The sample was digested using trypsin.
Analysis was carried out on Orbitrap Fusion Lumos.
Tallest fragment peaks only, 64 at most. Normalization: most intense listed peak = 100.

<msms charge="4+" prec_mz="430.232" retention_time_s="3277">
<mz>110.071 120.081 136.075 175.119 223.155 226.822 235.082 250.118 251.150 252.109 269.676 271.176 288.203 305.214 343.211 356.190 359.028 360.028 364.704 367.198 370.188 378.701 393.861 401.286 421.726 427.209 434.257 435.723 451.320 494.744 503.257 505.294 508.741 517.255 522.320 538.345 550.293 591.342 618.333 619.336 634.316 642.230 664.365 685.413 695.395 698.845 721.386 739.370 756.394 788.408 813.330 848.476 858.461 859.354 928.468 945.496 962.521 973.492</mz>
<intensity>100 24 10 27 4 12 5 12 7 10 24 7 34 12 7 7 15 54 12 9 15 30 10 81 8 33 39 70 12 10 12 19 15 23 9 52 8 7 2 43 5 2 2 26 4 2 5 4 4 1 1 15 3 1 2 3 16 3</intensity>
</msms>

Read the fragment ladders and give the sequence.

The precursor is at m/z 430.232, its charge is 4+, and its neutral mass is 1716.899 Da.

Reading the y ions from the C-terminus, with water plus a proton (19.018) as the start:
y1 175.119: +156.101 = R
y2 288.203: +113.084 = L/I
y3 401.286: +113.083 = L/I
y4 538.345: +137.059 = H
y5 685.413: +147.068 = F
y6 848.476: +163.063 = Y
y7 962.521: +114.045 = N
From: last y ion; to: whole peptide (MH+); difference: 755.39 = a gap that this step does not resolve

b series, read from the N-terminus, beginning at a proton (1.007):
b1 434.257: +433.250 = E with the terminal +304.21
b2 505.294: +71.037 = A
b3 619.336: +114.042 = N
b4 756.394: +137.058 = H

The matched sequence, (tmtpro)-EANHNYFHLLR, has a theoretical mass of 1716.902 Da. The steps do not tell L from I, so the letters chosen there are not shown by the ladders.

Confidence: confident
Peak assignments: 110.071: immonium H, 120.081: immonium F, 136.075: immonium Y, 175.119: y1, 223.155: int HL-28, 251.150: int HL, 252.109: int NH, 269.676: y4^2, 271.176: y2-17, 288.203: y2, 305.214: intact tag, 343.211: y5^2, 367.198: y8^3, 370.188: b4-17^2, 378.701: b4^2, 401.286: y3, 427.209: b5-17^2, 434.257: b1, 435.723: b5^2, 505.294: b2, 508.741: b6-17^2, 517.255: b6^2, 538.345: y4, 550.293: y8^2, 591.342: a3, 619.336: b3, 634.316: y10-17^2, 685.413: y5, 739.370: b4-17, 756.394: b4, 848.476: y6, 945.496: y7-17, 962.521: y7